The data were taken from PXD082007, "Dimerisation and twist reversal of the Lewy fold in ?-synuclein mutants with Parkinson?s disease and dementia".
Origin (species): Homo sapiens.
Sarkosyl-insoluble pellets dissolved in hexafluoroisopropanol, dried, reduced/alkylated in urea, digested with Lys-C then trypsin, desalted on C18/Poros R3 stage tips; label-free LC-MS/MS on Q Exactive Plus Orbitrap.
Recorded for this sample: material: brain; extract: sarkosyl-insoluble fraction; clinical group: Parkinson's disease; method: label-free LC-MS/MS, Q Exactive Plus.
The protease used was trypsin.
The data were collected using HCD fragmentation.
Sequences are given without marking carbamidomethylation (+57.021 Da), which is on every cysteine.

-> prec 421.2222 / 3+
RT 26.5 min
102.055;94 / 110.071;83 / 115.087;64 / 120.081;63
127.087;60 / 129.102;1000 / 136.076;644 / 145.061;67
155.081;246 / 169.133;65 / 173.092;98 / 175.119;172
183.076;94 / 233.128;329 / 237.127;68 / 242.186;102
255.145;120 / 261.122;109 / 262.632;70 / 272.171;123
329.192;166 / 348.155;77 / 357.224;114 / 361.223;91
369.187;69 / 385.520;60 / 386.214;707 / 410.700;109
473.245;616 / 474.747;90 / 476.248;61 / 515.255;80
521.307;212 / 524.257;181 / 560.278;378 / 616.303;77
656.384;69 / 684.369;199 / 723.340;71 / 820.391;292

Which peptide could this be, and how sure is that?
  EALKPYSSGGPR, 0.99

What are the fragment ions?
175.119 [y1], 272.171 [y2], 329.192 [y3], 386.214 [y4], 473.245 [y5], 237.127 [y5 2+], 560.278 [y6], 723.340 [y7], 820.391 [y8], 410.700 [y8 2+], 474.747 [y9 2+], 255.145 [y2-NH3], 369.187 [y4-NH3], 183.076 [b2-H2O], 521.307 [b5-H2O], 684.369 [b6-H2O], 102.055 [a1], 173.092 [a2], 127.087 [int(GP-CO)], 145.061 [int(SG)], 155.081 [int(GP)], 233.128 [int(PY-CO)], 242.186 [int(LK)], 261.122 [int(PY)], 348.155 [int(PYS)], 476.248 [int(KPYS)], 136.076 [Imm-Y]

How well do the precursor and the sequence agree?
Error -1.2 ppm vs. calculated m/z 421.2227.

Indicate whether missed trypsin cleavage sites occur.
None present.